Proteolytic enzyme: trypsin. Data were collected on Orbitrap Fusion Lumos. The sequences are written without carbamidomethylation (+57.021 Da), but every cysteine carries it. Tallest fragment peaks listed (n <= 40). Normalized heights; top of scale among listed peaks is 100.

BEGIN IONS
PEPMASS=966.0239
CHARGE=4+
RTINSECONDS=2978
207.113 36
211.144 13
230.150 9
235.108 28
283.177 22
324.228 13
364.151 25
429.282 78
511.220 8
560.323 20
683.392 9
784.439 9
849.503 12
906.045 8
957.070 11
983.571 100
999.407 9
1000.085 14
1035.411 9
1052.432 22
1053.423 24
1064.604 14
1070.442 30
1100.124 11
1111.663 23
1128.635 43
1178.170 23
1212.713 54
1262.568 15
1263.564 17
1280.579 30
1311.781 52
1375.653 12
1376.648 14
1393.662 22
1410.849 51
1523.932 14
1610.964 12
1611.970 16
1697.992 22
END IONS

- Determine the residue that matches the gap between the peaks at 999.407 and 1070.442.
  A residue mass of 71.037, that of alanine (A), matches the observed gap of 71.035.

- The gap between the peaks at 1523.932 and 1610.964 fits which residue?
  The observed gap, 87.032, agrees with the residue mass of serine (S), 87.032.

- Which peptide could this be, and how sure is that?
  SFEFTNTGDAPLLIVGAESTLSSIVVTKPAAAIMPGKK [very strong]

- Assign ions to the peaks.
  a2 at 207.113; internal-PL at 211.144; internal-TK at 230.150; b2 at 235.108; internal-PGK at 283.177; internal-PLL at 324.228; b3 at 364.151; y4 at 429.282; b4 at 511.220; y5 at 560.323; y17 2+ at 849.503; y18 2+ at 906.045; y10 at 983.571; b9 at 999.407; y20 2+ at 1000.085; b10-H2O at 1052.432; b10-NH3 at 1053.423; y21 2+ at 1064.604; b10 at 1070.442; y22 2+ at 1100.124; y11 at 1111.663; y23 2+ at 1128.635; y24 2+ at 1178.170; y12 at 1212.713; b12-H2O at 1262.568; b12-H2O isotope at 1263.564; b12 at 1280.579; y13 at 1311.781; b13-H2O at 1375.653; b13-NH3 at 1376.648; b13 at 1393.662; y14 at 1410.849; y15 at 1523.932; y16 at 1610.964; y16 isotope at 1611.970; y17 at 1697.992

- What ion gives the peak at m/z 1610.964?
  The ion y16 gives the peak at m/z 1610.964; it corresponds to the last 16 residues (SIVVTKPAAAIMPGKK), charge 1+.